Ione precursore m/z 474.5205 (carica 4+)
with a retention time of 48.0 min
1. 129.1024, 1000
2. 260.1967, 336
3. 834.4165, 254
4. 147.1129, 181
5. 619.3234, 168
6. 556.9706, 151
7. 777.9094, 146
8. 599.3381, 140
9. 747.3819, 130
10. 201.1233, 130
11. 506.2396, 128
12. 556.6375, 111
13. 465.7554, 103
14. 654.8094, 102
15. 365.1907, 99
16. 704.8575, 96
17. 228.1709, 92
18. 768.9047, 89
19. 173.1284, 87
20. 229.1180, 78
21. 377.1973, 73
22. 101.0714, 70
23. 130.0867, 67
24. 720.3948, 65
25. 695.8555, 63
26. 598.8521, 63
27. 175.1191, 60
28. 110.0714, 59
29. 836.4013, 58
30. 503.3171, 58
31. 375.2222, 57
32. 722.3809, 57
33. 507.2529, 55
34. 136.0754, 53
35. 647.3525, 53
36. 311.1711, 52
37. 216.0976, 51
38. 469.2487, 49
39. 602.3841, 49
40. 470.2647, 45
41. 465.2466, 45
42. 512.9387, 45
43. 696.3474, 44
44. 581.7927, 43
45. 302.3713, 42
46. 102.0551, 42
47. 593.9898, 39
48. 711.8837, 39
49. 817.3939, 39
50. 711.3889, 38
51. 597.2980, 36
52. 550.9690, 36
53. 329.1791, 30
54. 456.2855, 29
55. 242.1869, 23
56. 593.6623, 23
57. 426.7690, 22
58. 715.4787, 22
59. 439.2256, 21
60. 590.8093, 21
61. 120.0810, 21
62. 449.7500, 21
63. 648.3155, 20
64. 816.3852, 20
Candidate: VKLDENSEKHLVKDLK
How sure: 99%
Mods: none
Molecular formula: C83H143N23O27
Precursor error: +0.3 ppm
Taxon: Homo sapiens
Order not shown by the fragments: E5-N6, S7-K9
Annotated peaks:
1. 129.1024, 1000 (y1-H2O+)
2. 260.1967, 336 (y2+)
3. 834.4165, 254 (?)
4. 147.1129, 181 (y1+)
5. 619.3234, 168 (?)
6. 556.9706, 151 (y14+++ isotope)
7. 777.9094, 146 (y13++)
8. 599.3381, 140 (y15+++)
9. 747.3819, 130 (?)
10. 201.1233, 130 (?)
11. 506.2396, 128 (?)
12. 556.6375, 111 (y14+++)
13. 465.7554, 103 (?)
14. 654.8094, 102 (?)
15. 365.1907, 99 (?)
16. 704.8575, 96 (?)
17. 228.1709, 92 (b2+)
18. 768.9047, 89 (y13-H2O++)
19. 173.1284, 87 (?)
20. 229.1180, 78 (?)
21. 377.1973, 73 (?)
22. 101.0714, 70 (?)
23. 130.0867, 67 (y1-NH3+)
24. 720.3948, 65 (y12++)
25. 695.8555, 63 (?)
26. 598.8521, 63 (y10++)
27. 175.1191, 60 (?)
28. 110.0714, 59 (imm H)
29. 836.4013, 58 (?)
30. 503.3171, 58 (y4+)
31. 375.2222, 57 (y3+)
32. 722.3809, 57 (?)
33. 507.2529, 55 (?)
34. 136.0754, 53 (?)
35. 647.3525, 53 (b11++)
36. 311.1711, 52 (?)
37. 216.0976, 51 (?)
38. 469.2487, 49 (?)
39. 602.3841, 49 (y5+)
40. 470.2647, 45 (prec-NH3++++)
41. 465.2466, 45 (?)
42. 512.9387, 45 (?)
43. 696.3474, 44 (?)
44. 581.7927, 43 (b10-H2O++)
45. 302.3713, 42 (?)
46. 102.0551, 42 (imm E)
47. 593.9898, 39 (?)
48. 711.8837, 39 (y12-NH3++)
49. 817.3939, 39 (?)
50. 711.3889, 38 (y12-H2O++)
51. 597.2980, 36 (?)
52. 550.9690, 36 (?)
53. 329.1791, 30 (?)
54. 456.2855, 29 (b4+)
55. 242.1869, 23 (y2-H2O+)
56. 593.6623, 23 (?)
57. 426.7690, 22 (y7++)
58. 715.4787, 22 (y6+)
59. 439.2256, 21 (?)
60. 590.8093, 21 (b10++)
61. 120.0810, 21 (?)
62. 449.7500, 21 (y15++++)
63. 648.3155, 20 (?)
64. 816.3852, 20 (?)

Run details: Source organism: Homo sapiens. BT-474 cell lysates digested; full proteome fractionated by hydrophilic strong anion exchange (24 fractions) and phosphopeptides enriched and fractionated (4 fractions); LC-MS/MS on a Q Exactive. Conditions of this sample: material: cultured breast cancer cells. The peptides result from digestion with trypsin. Fragmentation: HCD.